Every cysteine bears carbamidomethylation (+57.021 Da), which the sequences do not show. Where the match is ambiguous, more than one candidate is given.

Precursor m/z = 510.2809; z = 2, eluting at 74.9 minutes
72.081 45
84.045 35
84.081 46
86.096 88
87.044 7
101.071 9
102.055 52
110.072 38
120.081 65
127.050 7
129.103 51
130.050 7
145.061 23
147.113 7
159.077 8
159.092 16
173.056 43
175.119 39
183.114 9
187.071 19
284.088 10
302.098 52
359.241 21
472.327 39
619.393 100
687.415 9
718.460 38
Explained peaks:
- 619.39: y5
- 86.10: Imm-L/I
- 120.08: Imm-F
- 102.06: Imm-E
- 302.10: b3
- 72.08: Imm-V
- 173.06: b2
- 472.33: y4
- 175.12: y1
- 718.46: y6
- 84.05: Imm-E-H2O
- 145.06: a2
- 359.24: y3
- 187.07: int(GE)
- 284.09: b3-H2O
- 159.08: int(GE-CO)
Putative peptide: DGEVFLLAR
Estimated confidence: high
Modifications: none
Calculated mass: 1018.5447 Da
Error: +2.5 ppm
Share of listed intensity explained: 77%
Bond coverage: 6 of 8
Measured neutral mass: 1018.547 Da

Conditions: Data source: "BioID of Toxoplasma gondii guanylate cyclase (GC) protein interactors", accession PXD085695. The sample comes from Toxoplasma gondii RH. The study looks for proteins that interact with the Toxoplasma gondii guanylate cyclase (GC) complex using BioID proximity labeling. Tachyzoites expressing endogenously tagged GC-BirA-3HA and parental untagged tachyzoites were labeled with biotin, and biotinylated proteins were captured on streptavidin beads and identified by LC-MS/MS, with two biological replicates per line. Tachyzoites grown in HFF with 160 µM biotin for 18 h, lysed in RIPA; streptavidin magnetic bead capture, stringent washes, on-bead trypsin digestion; nanoLC-MS/MS on CSH C18 (2 h gradient), Q Exactive HF. Experimental condition: strain: RH; material: tachyzoites (purified from human foreskin fibroblasts); treatment: biotin 160 µM; time: 18 h; medium: D10 medium on human foreskin fibroblasts; extract: streptavidin pull-down of biotinylated proteins, on-bead trypsin digest. The enzyme used for digestion was trypsin.